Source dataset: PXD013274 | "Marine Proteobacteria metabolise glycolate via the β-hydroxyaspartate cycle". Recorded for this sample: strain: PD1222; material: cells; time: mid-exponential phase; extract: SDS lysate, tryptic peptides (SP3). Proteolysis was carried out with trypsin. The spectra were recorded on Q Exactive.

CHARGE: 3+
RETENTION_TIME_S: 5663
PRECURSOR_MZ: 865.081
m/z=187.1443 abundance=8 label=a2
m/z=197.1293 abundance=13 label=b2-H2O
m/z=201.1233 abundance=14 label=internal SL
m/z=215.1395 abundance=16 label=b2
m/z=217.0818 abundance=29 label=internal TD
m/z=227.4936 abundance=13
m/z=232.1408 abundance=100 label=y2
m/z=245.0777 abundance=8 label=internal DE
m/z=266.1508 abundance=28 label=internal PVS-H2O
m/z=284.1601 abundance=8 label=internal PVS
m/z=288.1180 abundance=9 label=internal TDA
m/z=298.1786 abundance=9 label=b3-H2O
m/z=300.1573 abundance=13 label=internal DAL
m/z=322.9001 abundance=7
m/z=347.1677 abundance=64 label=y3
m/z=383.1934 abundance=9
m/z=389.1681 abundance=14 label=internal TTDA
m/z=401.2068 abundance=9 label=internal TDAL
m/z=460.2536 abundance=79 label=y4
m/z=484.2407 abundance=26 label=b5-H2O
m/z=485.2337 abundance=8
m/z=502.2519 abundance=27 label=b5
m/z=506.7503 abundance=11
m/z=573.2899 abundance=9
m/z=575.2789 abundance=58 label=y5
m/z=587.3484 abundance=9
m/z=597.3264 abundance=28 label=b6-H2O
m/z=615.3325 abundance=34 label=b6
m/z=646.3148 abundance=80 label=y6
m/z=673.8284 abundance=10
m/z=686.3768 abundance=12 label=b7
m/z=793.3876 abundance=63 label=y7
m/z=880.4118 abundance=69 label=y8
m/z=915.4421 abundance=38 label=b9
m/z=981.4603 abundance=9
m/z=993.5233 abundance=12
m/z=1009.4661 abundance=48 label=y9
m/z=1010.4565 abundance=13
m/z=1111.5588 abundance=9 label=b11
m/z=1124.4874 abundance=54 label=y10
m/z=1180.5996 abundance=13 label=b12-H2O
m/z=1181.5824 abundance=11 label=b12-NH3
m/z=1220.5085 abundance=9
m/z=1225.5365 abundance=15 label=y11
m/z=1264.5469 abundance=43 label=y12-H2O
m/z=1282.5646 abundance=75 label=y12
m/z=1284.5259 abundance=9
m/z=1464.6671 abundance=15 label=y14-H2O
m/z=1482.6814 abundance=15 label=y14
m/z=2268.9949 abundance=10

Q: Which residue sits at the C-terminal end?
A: Arginine (R).

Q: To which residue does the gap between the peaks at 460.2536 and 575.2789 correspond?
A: The interval measures 115.0253 and matches aspartate (D), residue mass 115.0269.

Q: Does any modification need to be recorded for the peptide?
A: No modification to report.

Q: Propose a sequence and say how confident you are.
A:
1. LTTDALANDPVSLGTDESFADLDGR, 0.99

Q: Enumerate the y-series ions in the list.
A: y2, y3, y4, y5, y6, y7, y8, y9, y10, y11, y12 and y14.

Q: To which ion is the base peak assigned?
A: mz=232.1408; ion=y2; description=the last 2 residues (GR), charge 1+

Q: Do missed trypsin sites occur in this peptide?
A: None present.

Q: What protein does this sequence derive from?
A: DUF481 domain-containing protein (Pden_1551, A1B2A7), residues 150 to 174.